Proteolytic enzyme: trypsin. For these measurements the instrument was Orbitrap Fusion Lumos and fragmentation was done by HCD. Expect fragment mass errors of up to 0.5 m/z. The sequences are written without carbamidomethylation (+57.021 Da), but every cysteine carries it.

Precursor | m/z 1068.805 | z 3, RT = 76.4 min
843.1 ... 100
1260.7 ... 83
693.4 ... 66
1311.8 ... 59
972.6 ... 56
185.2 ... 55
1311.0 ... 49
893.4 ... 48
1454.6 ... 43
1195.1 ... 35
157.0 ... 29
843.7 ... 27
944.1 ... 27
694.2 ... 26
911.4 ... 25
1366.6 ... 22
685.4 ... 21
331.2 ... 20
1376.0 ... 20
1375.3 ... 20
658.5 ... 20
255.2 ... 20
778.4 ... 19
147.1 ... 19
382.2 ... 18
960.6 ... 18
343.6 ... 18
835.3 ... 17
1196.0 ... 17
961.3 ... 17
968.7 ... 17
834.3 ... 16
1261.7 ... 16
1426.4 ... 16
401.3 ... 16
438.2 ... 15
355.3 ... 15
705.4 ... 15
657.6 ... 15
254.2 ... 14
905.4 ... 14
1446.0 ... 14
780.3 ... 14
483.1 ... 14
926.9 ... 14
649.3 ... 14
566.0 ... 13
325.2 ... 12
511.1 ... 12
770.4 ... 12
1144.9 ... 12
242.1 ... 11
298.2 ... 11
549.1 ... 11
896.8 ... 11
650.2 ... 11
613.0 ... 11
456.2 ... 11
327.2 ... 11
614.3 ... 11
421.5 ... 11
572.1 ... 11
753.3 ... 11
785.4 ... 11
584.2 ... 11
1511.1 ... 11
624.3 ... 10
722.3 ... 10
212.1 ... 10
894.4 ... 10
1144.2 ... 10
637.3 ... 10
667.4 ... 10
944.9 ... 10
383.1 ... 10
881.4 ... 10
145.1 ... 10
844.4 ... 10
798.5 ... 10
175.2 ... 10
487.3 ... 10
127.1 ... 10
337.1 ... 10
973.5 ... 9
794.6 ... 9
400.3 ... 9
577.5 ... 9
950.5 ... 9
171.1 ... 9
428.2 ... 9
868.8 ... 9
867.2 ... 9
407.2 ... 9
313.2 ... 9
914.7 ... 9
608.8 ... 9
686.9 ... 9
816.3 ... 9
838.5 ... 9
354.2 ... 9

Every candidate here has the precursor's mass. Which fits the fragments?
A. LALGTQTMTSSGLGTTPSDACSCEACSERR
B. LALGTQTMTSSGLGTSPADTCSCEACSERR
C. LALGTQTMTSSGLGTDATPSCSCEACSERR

Result: A, LALGTQTMTSSGLGTTPSDACSCEACSERR. Totals of matched b and y ions: 27 for A, 24 for B and 25 for C.

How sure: 99%
Ions assigned: y1 (175.2), b2 (185.2), b3 (298.2), y2-H2O (313.2), y2 (331.2), b4 (355.3), b5-H2O (438.2), b5 (456.2), b6 (584.2), b7-H2O (667.4), b7 (685.4), y11 2+ (693.4), y6 (778.4), b8-H2O (798.5), b8 (816.3), y14 2+ (843.1), y15 2+ (893.4), y16 2+ (944.1), y17 2+ (972.6), y22 2+ (1195.1), y23 2+ (1260.7), y24 2+ (1311.0), y25 2+ (1375.3), y27 2+ (1454.6)